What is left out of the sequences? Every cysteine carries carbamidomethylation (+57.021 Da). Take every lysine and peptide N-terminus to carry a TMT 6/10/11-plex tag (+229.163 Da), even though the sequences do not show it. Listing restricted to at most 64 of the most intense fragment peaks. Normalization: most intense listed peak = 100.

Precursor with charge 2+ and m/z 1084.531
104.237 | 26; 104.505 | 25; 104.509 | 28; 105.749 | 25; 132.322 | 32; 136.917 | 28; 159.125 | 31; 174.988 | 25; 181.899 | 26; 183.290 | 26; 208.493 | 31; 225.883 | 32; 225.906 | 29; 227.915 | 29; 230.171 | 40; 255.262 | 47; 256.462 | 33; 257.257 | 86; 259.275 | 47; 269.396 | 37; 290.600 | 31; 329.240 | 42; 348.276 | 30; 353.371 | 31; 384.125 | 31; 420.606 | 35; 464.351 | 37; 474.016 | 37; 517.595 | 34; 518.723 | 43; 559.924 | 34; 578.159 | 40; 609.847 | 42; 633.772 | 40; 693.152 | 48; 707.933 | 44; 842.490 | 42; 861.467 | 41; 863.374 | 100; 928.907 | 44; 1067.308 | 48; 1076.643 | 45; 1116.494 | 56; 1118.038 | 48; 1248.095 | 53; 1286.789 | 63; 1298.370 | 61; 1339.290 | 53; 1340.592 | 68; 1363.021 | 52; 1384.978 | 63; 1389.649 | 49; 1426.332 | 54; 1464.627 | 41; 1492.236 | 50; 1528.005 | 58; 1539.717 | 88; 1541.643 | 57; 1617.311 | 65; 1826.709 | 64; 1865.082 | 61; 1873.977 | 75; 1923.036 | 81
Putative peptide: VQGDTVTLFDNCEEVGR
Chance of being right: 60%
Runners-up: n/a
Neutral mass: 2167.047 Da
Annotated peaks: cleaved tag (230.171), b1 (329.240), y7 (863.374), y13 (1539.717)

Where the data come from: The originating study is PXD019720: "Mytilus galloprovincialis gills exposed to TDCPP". organism=Mytilus galloprovincialis. Experimental condition: run type: fraction series; material: gills; mixed conditions: control, solvent control (acetone) and TDCPP 10 µg/L at 7 and 28 days; extract: high pH reversed-phase peptide fraction; fraction: fraction 2. Proteins were proteolysed with trypsin. Mass spectrometer used: LTQ Orbitrap Elite.